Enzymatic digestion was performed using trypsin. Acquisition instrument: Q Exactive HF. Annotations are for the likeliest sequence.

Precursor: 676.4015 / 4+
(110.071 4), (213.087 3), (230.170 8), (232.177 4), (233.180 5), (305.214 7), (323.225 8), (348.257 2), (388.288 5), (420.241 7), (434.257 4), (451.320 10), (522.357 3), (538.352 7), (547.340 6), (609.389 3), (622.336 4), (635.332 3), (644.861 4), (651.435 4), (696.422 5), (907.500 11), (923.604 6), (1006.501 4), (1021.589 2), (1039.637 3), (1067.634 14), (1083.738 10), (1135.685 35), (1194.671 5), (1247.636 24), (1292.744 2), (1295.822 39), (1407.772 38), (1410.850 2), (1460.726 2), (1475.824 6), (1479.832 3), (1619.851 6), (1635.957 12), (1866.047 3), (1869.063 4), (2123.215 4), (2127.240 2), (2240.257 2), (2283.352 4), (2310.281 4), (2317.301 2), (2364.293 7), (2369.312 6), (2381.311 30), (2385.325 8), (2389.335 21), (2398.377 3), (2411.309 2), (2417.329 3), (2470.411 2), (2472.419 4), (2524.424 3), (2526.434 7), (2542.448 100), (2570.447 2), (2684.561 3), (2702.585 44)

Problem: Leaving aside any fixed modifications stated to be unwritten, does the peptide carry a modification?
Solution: Yes, the peptide has a TMTpro tag on the N-terminus, a TMTpro tag on K4, a TMTpro tag on K10 and a TMTpro tag on K13.

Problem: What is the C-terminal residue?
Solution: K, lysine.

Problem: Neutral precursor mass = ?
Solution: By the relation M = (m/z − 1.00728) × 4, M is 2701.577 Da.

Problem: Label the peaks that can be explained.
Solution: 451.32 -> y1 +K(tmtpro) | 538.35 -> y2 +S | 651.44 -> y3 +L | 1083.74 -> y4 +K(tmtpro) | 1295.82 -> y6 +PD | 1410.85 -> y7 +D | 1635.96 -> y9 +PQ | 2283.35 -> y12 +SQK(tmtpro) | 420.24 -> b1 +(tmtpro)-D | 635.33 -> b3 +SQ | 1067.63 -> b4 +K(tmtpro) | 1292.74 -> b6 +PQ | 1407.77 -> b7 +D | 1619.85 -> b9 +PD | 1039.64 -> a4 | 2702.59 -> p | 305.21 -> intact tag

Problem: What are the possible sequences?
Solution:
1) (tmtpro)-DSQK(tmtpro)PQDPDK(tmtpro)LSK(tmtpro) (confidence 0.99)